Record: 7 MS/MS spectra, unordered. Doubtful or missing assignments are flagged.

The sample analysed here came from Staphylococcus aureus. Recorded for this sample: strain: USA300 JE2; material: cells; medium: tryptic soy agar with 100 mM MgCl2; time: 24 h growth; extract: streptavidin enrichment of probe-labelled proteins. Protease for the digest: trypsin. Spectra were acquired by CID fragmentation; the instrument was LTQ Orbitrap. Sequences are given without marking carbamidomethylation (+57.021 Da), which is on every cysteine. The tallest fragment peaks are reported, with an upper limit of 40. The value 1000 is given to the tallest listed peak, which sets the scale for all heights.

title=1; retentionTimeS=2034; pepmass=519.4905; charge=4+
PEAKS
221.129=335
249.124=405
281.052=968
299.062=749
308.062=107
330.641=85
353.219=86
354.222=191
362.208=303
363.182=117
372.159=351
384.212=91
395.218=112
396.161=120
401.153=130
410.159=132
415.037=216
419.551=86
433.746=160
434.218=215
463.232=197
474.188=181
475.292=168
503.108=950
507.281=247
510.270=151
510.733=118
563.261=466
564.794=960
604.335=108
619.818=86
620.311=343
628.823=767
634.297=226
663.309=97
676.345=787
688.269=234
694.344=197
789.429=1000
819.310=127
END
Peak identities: 384.212 y6++ | 433.746 y7++ | 507.281 y8++ | 564.794 y9++ | 628.823 y10++ | 419.551 y10+++ | 694.344 y11++ | 463.232 y11+++ | 634.297 y16+++ | 663.309 y17+++ | 688.269 b7 | 819.310 b8 | 410.159 b8++ | 474.188 b9++ | 619.818 y10-H2O++ | 620.311 y10-NH3++ | 401.153 b8-H2O++
Sequence: SSGHDGFMQDFVLLNHDR
Estimated confidence: probable
Calculated monoisotopic mass: 2073.9327 Da
Error: +0.1 ppm
Intensity explained: 34%
Backbone bonds with an ion: 8 of 17

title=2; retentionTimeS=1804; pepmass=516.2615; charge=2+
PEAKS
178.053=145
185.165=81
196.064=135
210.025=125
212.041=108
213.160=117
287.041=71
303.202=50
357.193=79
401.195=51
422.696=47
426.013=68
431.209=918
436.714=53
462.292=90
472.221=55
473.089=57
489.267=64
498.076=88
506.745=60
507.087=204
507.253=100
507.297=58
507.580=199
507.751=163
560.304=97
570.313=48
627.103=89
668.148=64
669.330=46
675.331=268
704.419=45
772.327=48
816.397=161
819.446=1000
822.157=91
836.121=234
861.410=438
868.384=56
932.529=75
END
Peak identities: 489.267 y4 | 560.304 y5 | 675.331 y6 | 861.410 y7 | 431.209 y7++ | 357.193 b3 | 472.221 b4 | 772.327 b7 | 422.696 y7-NH3++ | 868.384 b8-NH3 | 507.253 precursor-H2O++ | 507.751 precursor-NH3++
Sequence: GLWDANDIK
Estimated confidence: secure
Calculated monoisotopic mass: 1030.5084 Da
Error: +0.1 ppm
Intensity explained: 39%
Backbone bonds with an ion: 5 of 8

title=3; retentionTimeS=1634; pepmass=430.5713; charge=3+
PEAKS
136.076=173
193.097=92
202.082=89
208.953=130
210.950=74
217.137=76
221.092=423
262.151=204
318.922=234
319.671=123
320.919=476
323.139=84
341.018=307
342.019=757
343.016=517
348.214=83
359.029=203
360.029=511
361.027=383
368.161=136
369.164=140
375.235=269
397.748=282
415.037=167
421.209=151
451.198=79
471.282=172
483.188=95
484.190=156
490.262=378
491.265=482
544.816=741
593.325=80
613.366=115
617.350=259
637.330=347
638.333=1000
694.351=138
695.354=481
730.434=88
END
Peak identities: 348.214 y6++ | 397.748 y7++ | 471.282 y8++ | 544.816 y9++ | 202.082 b2 | 694.351 b6 | 593.325 y10-NH3++
Sequence: SNFFVVVNHVK
Estimated confidence: probable
Calculated monoisotopic mass: 1288.6928 Da
Error: -0.6 ppm
Intensity explained: 15%
Backbone bonds with an ion: 5 of 10

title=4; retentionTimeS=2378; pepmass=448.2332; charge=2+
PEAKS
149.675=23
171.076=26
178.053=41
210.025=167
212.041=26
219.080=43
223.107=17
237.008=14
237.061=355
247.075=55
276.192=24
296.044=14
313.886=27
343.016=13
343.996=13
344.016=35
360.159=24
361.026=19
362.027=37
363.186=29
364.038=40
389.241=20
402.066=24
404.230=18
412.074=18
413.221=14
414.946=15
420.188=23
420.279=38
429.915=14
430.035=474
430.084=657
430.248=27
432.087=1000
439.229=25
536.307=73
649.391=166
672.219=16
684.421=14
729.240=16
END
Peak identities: 389.241 y3 | 536.307 y4 | 649.391 y5 | 247.075 b2 | 360.159 b3 | 219.080 a2 | 439.229 precursor-H2O++
Sequence: DMLFELK
Estimated confidence: probable
Calculated monoisotopic mass: 894.4521 Da
Error: -0.3 ppm
Intensity explained: 11%
Backbone bonds with an ion: 3 of 6
From protein: UvrABC system protein B (uvrB, P67424)

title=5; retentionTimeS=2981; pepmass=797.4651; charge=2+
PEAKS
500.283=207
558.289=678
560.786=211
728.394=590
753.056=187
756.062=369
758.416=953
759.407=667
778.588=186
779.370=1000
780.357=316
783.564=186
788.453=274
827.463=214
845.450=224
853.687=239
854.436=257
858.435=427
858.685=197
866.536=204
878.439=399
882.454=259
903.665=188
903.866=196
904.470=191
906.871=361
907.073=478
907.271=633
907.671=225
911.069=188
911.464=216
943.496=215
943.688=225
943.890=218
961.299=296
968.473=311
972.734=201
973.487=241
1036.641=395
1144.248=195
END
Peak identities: 558.289 y5 | 728.394 y7 | 827.463 y8 | 866.536 b8 | 1036.641 b10 | 788.453 precursor-H2O++
Sequence: ALEILNLVGLPNAEK
Estimated confidence: uncertain

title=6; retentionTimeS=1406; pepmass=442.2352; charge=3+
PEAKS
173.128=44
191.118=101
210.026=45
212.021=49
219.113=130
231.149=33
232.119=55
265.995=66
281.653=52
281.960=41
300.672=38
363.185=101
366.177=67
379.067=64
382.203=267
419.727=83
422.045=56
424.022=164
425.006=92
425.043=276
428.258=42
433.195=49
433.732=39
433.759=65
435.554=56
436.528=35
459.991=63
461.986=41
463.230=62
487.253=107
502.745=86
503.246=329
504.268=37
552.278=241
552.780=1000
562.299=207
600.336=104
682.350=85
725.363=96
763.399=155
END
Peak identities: 487.253 y4 | 600.336 y5 | 300.672 y5++ | 763.399 y6 | 382.203 y6++ | 366.177 b3 | 463.230 b4 | 232.119 b4++ | 562.299 b5 | 281.653 b5++ | 725.363 b6 | 363.185 b6++ | 419.727 b7++
Sequence: HDIPVYINEPK
Estimated confidence: secure
Calculated monoisotopic mass: 1323.6823 Da
Error: +1.1 ppm
Intensity explained: 30%
Backbone bonds with an ion: 5 of 10
From protein: Phosphoribosylglycinamide formyltransferase (purN, P65897)

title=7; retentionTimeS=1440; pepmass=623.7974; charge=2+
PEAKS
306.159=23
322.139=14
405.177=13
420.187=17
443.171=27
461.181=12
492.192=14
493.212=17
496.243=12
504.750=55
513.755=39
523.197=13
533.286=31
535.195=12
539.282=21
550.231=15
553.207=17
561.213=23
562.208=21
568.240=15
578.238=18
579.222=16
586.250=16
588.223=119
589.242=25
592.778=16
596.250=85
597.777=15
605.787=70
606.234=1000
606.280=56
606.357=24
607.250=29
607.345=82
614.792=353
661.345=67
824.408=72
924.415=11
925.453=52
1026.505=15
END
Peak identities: 306.159 y2 | 533.286 y4 | 661.345 y5 | 824.408 y6 | 925.453 y7 | 1026.505 y8 | 513.755 y8++ | 322.139 b3 | 586.250 b5 | 504.750 y8-H2O++ | 405.177 b4-H2O | 568.240 b5-H2O | 924.415 b8-NH3 | 614.792 precursor-H2O++
Sequence: YGTTYQNIMR
Estimated confidence: secure
Calculated monoisotopic mass: 1245.5812 Da
Error: -0.8 ppm
Intensity explained: 30%
Backbone bonds with an ion: 6 of 9